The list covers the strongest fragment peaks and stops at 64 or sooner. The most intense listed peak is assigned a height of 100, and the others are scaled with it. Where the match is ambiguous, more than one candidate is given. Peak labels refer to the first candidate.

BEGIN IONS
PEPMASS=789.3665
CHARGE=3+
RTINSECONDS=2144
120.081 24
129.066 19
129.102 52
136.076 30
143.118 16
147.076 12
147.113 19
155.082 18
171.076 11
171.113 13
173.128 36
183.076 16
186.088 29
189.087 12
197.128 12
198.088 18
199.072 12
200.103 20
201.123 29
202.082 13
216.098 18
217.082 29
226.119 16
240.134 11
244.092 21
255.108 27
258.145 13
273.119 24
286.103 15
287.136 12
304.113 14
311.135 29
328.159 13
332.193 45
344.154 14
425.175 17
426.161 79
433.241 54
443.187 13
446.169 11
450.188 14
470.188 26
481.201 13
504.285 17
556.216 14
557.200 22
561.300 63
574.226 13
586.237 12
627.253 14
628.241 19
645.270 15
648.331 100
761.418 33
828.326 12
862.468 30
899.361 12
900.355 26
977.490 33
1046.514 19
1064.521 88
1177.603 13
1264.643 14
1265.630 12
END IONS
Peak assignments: 648.331: y7; 1064.521: y11; 426.161: b4-NH3; 561.300: y6; 433.241: y4; 129.102: y1-H2O; 332.193: y3; 173.128: int(SI-CO); 977.490: y10; 761.418: y8; 862.468: y9; 186.088: int(NA); 311.135: b3-NH3; 217.082: int(DT); 201.123: int(SI); 255.108: int(ASN-H2O); 900.355: b9-NH3; 273.119: int(ASN); 557.200: b5-NH3; 244.092: int(QD); 200.103: b2; 129.066: int(AG); 628.241: b6-NH3; 1046.514: y11-H2O; 147.113: y1; 216.098: int(QS); 198.088: int(QS-H2O); 504.285: y5; 425.175: b4-H2O; 183.076: b2-NH3; 286.103: int(SDT-H2O); 645.270: b6; 556.216: b5-H2O; 344.154: int(ASNA); 627.253: b6-H2O; 1264.643: y13; 304.113: int(SDT); 1177.603: y12; 202.082: int(SN); 574.226: b5; 258.145: y2-NH3; 328.159: b3; 443.187: b4; 287.136: int(TGQ); 828.326: b8-H2O; 199.072: int(DT-H2O); 189.087: int(DT-CO); 899.361: b9-H2O; 446.169: int(AQDM)
ID: QAQDMASNAGQSISDTLSGATGQK (0.99)
Theoretical neutral mass: 2365.0816 Da
Mass error: -1.7 ppm
Matched intensity: 84%
Bonds covered: 17 of 23
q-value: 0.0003
Observed mass: 2365.078 Da
Stretches of unproven order: Q1-A2, S7-Q11, G22-Q23

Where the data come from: Proteolysis: trypsin. The mass spectrometer was Q Exactive.